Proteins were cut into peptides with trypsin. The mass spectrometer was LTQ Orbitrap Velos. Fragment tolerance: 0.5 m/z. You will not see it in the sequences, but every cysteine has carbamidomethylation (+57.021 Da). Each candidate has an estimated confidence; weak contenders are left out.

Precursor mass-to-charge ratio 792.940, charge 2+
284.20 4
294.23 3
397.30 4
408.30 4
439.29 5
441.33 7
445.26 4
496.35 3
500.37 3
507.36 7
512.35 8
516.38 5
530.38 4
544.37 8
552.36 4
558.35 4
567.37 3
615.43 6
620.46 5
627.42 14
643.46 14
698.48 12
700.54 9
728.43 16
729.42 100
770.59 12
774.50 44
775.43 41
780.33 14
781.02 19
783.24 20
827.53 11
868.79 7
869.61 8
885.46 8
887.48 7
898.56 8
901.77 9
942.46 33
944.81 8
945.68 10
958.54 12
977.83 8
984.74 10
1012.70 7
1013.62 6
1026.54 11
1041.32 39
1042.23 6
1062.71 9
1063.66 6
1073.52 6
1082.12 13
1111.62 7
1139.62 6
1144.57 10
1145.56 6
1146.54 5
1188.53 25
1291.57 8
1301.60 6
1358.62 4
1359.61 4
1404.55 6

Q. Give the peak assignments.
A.
mz,ion
294.23,y2
441.33,y3
512.35,y4
627.42,y5
698.48,y6
827.53,y7
942.46,y8
1041.32,y9
1188.53,y10
1301.60,y11
284.20,b3
397.30,b4
544.37,b5
643.46,b6
887.48,b8
958.54,b9
1073.52,b10
1144.57,b11
1291.57,b12
869.61,b8-H2O
516.38,a5
615.43,a6
1042.23,y9 isotope
1145.56,b11 isotope

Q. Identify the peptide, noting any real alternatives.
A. GLLLFVDEADAFLR(+6)
Match probability: 99%

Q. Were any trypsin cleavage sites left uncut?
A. It has none.

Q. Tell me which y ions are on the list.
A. y2, y3, y4, y5, y6, y7, y8, y9, y10 and y11.